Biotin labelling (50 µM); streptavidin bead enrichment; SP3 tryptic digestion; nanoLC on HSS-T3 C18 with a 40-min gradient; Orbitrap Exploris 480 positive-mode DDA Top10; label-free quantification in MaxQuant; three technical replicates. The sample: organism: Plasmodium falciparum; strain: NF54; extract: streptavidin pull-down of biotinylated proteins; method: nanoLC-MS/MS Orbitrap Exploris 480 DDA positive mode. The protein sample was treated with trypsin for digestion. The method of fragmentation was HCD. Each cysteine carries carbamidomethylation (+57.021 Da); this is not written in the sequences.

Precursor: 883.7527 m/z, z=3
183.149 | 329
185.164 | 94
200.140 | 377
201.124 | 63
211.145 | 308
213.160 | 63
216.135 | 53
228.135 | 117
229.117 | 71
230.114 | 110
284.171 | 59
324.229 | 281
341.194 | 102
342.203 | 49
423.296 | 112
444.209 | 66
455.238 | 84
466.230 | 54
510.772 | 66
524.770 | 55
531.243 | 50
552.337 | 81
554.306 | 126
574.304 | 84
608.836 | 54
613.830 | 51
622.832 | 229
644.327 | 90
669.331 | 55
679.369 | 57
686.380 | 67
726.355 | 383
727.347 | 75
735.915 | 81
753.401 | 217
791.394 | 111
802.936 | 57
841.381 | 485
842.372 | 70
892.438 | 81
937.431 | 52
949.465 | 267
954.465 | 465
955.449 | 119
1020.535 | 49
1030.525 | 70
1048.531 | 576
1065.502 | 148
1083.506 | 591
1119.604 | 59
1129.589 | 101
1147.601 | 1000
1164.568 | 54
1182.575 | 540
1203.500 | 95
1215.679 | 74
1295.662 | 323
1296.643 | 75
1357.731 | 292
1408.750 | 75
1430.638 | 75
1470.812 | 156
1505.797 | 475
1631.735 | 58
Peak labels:
* 1203.500 = y10
* 1430.638 = y12
* 228.135 = b2
* 444.209 = b4
* 791.394 = b7
* 200.140 = a2
Candidates:
1. NITDIFSDLSLNIEDIDTHECGK 60%
2. other 40%